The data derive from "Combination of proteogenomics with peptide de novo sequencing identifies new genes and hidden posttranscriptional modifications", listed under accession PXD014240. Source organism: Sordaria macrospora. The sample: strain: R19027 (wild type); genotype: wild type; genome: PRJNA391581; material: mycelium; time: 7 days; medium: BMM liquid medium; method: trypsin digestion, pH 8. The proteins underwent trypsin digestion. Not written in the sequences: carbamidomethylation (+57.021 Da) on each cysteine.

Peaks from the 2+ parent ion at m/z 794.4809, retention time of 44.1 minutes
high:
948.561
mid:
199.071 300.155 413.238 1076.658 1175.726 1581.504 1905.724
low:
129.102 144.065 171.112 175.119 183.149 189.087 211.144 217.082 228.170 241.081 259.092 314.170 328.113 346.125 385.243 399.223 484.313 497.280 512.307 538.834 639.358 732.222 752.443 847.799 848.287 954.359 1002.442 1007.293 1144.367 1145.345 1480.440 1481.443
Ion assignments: 948.561 (y10), 300.155 (b3), 413.238 (b4), 1076.658 (y11), 1175.726 (y12), 385.243 (a4), 171.112 (b2), 512.307 (b5), 538.834 (y11^2), 497.280 (y5), 228.170 (int. VK), 639.358 (y7), 314.170 (int. AEI), 752.443 (y8), 175.119 (y1), 484.313 (a5)
Top candidate: VAEIVKPVIAAPGPAR 99%
Modifications: none
Precursor mass error: -2.2 ppm
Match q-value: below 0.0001
Protein match: HMG box domain-containing protein (SMACR_02857, A0A8S8ZTQ2)
Position in protein: 9-24
Taxon: Sordaria macrospora